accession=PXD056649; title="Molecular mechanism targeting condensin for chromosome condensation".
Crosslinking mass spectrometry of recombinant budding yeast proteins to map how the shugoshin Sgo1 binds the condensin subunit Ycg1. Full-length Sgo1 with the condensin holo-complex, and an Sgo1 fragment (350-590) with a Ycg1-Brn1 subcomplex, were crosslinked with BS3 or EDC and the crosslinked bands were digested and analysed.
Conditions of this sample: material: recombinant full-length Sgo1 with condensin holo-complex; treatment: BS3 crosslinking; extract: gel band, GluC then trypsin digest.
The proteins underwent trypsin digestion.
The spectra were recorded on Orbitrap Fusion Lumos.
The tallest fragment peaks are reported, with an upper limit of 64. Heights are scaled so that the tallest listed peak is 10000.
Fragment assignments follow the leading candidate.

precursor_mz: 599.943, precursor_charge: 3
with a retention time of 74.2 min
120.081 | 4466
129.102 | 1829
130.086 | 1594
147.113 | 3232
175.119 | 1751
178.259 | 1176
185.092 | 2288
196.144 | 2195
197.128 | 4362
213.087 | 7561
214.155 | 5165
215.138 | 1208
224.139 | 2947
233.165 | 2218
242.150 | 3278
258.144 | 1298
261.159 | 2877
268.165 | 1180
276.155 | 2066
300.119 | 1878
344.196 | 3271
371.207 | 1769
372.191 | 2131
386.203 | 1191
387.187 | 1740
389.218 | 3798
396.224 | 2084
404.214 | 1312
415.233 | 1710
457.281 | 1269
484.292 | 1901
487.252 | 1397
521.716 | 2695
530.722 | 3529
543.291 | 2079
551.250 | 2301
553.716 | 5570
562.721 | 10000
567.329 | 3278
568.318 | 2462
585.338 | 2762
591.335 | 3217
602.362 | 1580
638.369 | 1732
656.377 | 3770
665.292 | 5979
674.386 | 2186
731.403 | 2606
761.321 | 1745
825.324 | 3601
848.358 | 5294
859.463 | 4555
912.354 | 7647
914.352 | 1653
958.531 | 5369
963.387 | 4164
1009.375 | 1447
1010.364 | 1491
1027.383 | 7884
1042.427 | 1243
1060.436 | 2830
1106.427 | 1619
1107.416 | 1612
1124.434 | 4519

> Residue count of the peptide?
It contains 15 residues.

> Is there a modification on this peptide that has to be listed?
Yes, modified as follows: carbamidomethylation on C10 and oxidation on M12.

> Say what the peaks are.
147.11 → y1
276.16 → y2
404.21 → y3
551.25 → y4
665.29 → y5
825.32 → y6
912.35 → y7
1027.38 → y8
1124.43 → y9
562.72 → y9++
242.15 → b2
389.22 → b3
674.39 → b6
129.10 → y1-H2O
130.09 → y1-NH3
258.14 → y2-H2O
386.20 → y3-H2O
387.19 → y3-NH3
487.25 → y4-CH4SO
761.32 → y6-CH4SO
848.36 → y7-CH4SO
963.39 → y8-CH4SO
1009.38 → y8-H2O
1060.44 → y9-CH4SO
1106.43 → y9-H2O
1107.42 → y9-NH3
530.72 → y9-CH4SO++
553.72 → y9-H2O++
224.14 → b2-H2O
371.21 → b3-H2O
372.19 → b3-NH3
484.29 → b4-H2O
585.34 → b5-H2O
656.38 → b6-H2O
214.16 → a2
185.09 → int(PD-CO)
197.13 → int(LT-H2O)
213.09 → int(PD)
215.14 → int(LT)
233.17 → int(LF-CO)
261.16 → int(LF)
300.12 → int(PDS)
120.08 → imm. F

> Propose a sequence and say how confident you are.
QLFLTAPDSC(+57.02)NM(+15.99)QEK, secure, 99%

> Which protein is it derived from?
Condensin complex subunit 1 (YCS4, Q06156), residues 610 to 624.

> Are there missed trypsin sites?
Zero.